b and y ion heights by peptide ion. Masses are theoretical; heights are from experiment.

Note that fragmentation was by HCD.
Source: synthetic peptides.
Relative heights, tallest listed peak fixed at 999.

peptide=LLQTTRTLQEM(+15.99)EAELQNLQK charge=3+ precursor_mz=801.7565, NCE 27
{147.113, 190} y1
{227.175, 460} b2
{275.171, 170} y2
{355.234, 190} b3
{388.255, 80} y3
{456.282, 50} b4
{502.298, 280} y4
{528.314, 60} b9^2
{592.835, 160} b10^2
{610.303, 100} y10^2
{630.357, 360} y5
{666.353, 120} b11^2
{674.824, 40} y11^2
{713.430, 90} b6
{730.874, 250} b12^2
{738.854, 60} y12^2
{743.441, 480} y6
{766.393, 160} b13^2
{795.396, 30} y13^2
{814.478, 110} b7
{830.914, 100} b14^2
{872.484, 619} y7
{887.456, 50} b15^2
{923.970, 130} y15^2
{927.562, 330} b8
{943.521, 539} y8
{951.485, 30} b16^2
{974.494, 230} y16^2
{1008.507, 50} b17^2
{1025.018, 789} y17^2
{1055.621, 340} b9
{1065.049, 90} b18^2
{1072.563, 410} y9
{1089.047, 999} y18^2
{1145.589, 110} y19^2
{1184.663, 170} b10
{1219.599, 110} y10
{1331.699, 60} b11
{1348.641, 90} y11
{1460.741, 30} b12
{1660.821, 30} b14

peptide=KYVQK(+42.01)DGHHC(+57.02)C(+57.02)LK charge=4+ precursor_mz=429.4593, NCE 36
{147.113, 807} y1
{260.197, 269} y2
{292.166, 423} b2
{359.162, 384} y5^2
{391.234, 500} b3
{420.228, 423} y3
{427.692, 346} y6^2
{456.202, 538} y7^2
{513.716, 538} y8^2
{519.293, 346} b4
{580.258, 922} y4
{598.769, 192} y9^2
{717.317, 999} y5
{728.316, 77} b11^2
{854.376, 77} y6
{911.397, 77} y7
{1026.424, 77} y8

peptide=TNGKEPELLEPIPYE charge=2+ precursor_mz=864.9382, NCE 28
{148.060, 10} y1
{216.098, 10} b2
{311.124, 110} y2
{401.214, 10} b4
{408.177, 999} y3
{491.764, 10} b9^2
{521.261, 10} y4
{530.257, 60} b5
{556.285, 20} b10^2
{604.812, 30} b11^2
{618.313, 100} y5
{709.880, 20} b13^2
{747.356, 40} y6
{869.436, 50} b8
{982.520, 90} b9
{1111.563, 170} b10
{1199.619, 20} y10
{1208.616, 20} b11
{1321.700, 400} b12

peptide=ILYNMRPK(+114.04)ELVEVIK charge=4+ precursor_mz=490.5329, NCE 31
{147.113, 260} y1
{227.175, 310} b2
{260.197, 250} y2
{294.192, 30} y5^2
{350.734, 10} y6^2
{359.265, 140} y3
{390.239, 20} b3
{488.308, 410} y4
{578.319, 110} y13^3
{584.850, 130} y9^2
{587.376, 240} y5
{616.013, 20} y14^3
{630.332, 60} b9^2
{662.901, 130} y10^2
{700.460, 110} y6
{728.421, 450} y11^2
{785.443, 999} y12^2
{791.423, 100} b6
{829.503, 50} y7
{866.974, 310} y13^2
{1168.694, 20} y9

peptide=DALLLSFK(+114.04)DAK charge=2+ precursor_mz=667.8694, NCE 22
{147.113, 70} y1
{187.071, 150} b2
{218.150, 160} y2
{300.155, 969} b3
{333.177, 130} y3
{413.239, 869} b4
{461.753, 30} y7^2
{518.295, 230} y8^2
{526.324, 420} b5
{574.837, 360} y9^2
{575.315, 220} y4
{610.356, 40} y10^2
{613.356, 130} b6
{722.383, 260} y5
{760.424, 20} b7
{809.415, 999} y6
{922.499, 899} y7
{1002.562, 50} b8
{1035.583, 370} y8
{1117.589, 80} b9
{1148.667, 30} y9
{1188.626, 50} b10

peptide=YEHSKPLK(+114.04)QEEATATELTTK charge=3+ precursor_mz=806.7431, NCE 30
{147.113, 253} y1
{248.160, 281} y2
{293.113, 211} b2
{349.208, 324} y3
{430.172, 464} b3
{462.292, 211} y4
{517.204, 267} b4
{549.291, 464} b8^2
{591.335, 155} y5
{613.320, 450} b9^2
{645.299, 366} b5
{661.328, 127} y12^2
{677.841, 422} b10^2
{692.383, 380} y6
{742.352, 436} b6
{763.420, 493} y7
{777.881, 493} b12^2
{782.397, 225} y13^2
{828.405, 310} b13^2
{855.436, 295} b7
{863.923, 211} b14^2
{864.467, 999} y8
{887.465, 591} y15^2
{935.504, 957} y9
{951.513, 352} y16^2
{978.969, 324} b16^2
{995.029, 675} y17^2
{1063.558, 788} y18^2
{1064.547, 929} y10
{1097.574, 155} b8
{1193.590, 661} y11
{1321.648, 197} y12

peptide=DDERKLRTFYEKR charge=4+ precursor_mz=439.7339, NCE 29
{175.119, 285} y1
{231.061, 143} b2
{303.214, 571} y2
{432.257, 571} y3
{466.277, 571} y10^3
{509.291, 999} y11^3
{547.634, 714} y12^3
{581.304, 285} b9^2
{662.836, 285} b10^2

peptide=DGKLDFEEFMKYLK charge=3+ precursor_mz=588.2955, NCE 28
{173.056, 31} b2
{260.197, 92} y2
{265.134, 15} b5^2
{276.181, 31} y4^2
{301.151, 123} b3
{341.701, 61} y5^2
{403.190, 123} b7^2
{414.235, 184} b4
{415.236, 415} y6^2
{423.260, 184} y3
{467.711, 77} b8^2
{479.757, 338} y7^2
{529.262, 277} b5
{541.245, 31} b9^2
{544.278, 154} y8^2
{551.355, 246} y4
{617.812, 384} y9^2
{670.813, 31} b11^2
{675.326, 461} y10^2
{676.330, 369} b6
{682.396, 354} y5
{731.868, 999} y11^2
{752.345, 184} b12^2
{795.915, 92} y12^2
{805.373, 292} b7
{808.887, 184} b13^2
{824.426, 61} y13^2
{829.464, 307} y6
{934.415, 246} b8
{958.507, 200} y7
{1081.484, 77} b9
{1087.549, 31} y8
{1212.524, 46} b10

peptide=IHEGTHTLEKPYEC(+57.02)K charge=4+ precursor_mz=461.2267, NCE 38
{147.113, 340} y1
{251.150, 549} b2
{269.635, 20} b5^2
{307.143, 999} y2
{338.164, 70} b6^2
{348.655, 370} y5^2
{380.193, 150} b3
{388.688, 110} b7^2
{412.702, 60} y6^2
{435.548, 40} y10^3
{436.186, 270} y3
{469.231, 20} y11^3
{477.223, 40} y7^2
{488.238, 30} y12^3
{509.751, 40} b9^2
{533.766, 60} y8^2
{538.262, 230} b5
{573.799, 20} b10^2
{576.939, 20} y14^3
{584.289, 50} y9^2
{599.249, 519} y4
{652.819, 20} y10^2
{675.321, 30} b6
{696.302, 979} y5
{703.343, 20} y11^2
{731.853, 20} y12^2
{776.369, 60} b7
{796.375, 20} y13^2
{824.397, 140} y6
{889.453, 10} b8
{953.440, 90} y7
{1066.524, 40} y8
{1167.571, 30} y9

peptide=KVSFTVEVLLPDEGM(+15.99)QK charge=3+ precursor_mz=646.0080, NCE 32
{147.113, 20} y1
{275.171, 20} y2
{315.203, 10} b3
{396.219, 70} b7^2
{410.679, 509} y7^2
{422.207, 20} y3
{445.753, 40} b8^2
{462.271, 10} b4
{467.221, 30} y8^2
{479.228, 70} y4
{563.319, 40} b5
{608.271, 160} y5
{662.387, 100} b6
{723.298, 160} y6
{791.430, 380} b7
{820.351, 999} y7
{890.498, 509} b8
{933.435, 100} y8
{1003.582, 330} b9
{1046.519, 30} y9
{1116.666, 50} b10

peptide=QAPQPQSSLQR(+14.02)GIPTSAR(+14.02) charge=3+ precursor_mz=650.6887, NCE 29
{189.135, 20} y1
{200.103, 60} b2
{297.156, 30} b3
{545.304, 40} y5
{607.354, 20} y11^2
{650.326, 100} b6
{650.870, 90} y12^2
{714.900, 30} y13^2
{715.410, 30} y7
{763.426, 999} y14^2
{827.455, 60} y15^2
{875.982, 549} y16^2
{911.500, 20} y17^2

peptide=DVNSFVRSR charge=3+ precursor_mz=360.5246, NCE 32
{175.119, 492} y1
{215.103, 60} b2
{259.164, 104} y4^2
{262.151, 134} y2
{332.698, 89} y5^2
{376.214, 268} y6^2
{433.236, 999} y7^2
{482.770, 75} y8^2
{517.320, 60} y4
{664.389, 30} y5
{751.421, 15} y6